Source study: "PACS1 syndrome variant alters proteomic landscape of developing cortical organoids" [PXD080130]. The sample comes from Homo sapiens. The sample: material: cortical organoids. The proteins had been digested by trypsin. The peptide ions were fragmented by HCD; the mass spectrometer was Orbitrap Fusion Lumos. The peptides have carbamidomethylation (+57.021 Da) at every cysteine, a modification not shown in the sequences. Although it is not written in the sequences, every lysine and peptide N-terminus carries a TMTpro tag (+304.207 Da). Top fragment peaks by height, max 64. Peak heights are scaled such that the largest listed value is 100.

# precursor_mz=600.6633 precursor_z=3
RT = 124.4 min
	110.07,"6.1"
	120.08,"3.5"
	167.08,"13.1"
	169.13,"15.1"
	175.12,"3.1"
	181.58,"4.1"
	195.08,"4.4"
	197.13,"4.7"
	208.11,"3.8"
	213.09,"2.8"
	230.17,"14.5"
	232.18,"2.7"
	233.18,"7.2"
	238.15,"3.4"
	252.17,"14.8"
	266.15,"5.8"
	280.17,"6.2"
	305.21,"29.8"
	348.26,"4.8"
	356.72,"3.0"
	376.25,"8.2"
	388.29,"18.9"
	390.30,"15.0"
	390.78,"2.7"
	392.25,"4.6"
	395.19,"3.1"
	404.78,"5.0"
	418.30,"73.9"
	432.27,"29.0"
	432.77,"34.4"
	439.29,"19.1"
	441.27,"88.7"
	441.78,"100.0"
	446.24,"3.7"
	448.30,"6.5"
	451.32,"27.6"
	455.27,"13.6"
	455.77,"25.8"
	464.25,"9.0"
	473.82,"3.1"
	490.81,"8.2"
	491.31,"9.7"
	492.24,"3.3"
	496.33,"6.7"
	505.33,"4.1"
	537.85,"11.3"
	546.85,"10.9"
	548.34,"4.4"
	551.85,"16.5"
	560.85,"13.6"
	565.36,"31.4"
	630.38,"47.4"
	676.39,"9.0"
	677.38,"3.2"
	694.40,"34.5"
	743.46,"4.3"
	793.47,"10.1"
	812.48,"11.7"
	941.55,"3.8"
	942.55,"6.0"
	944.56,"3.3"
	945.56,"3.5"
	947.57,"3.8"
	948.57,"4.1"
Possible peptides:
1. LPDLS[Phospho]PVENK (0.99)
Precursor error: -2.6 ppm
Intensity explained: 33%
Neutral mass: 1798.968 Da
Residues whose order the peaks leave open: P2-D3, S5-P6
Fragment assignments:
451.32 y1+
565.36 y2+
694.40 y3+
793.47 y4+
418.30 b1+
630.38 b3+
743.46 b4+
548.34 y2-NH3+
676.39 y3-H2O+
677.38 y3-NH3+
812.48 b5-H3PO4+
390.30 a1+
305.21 tag ion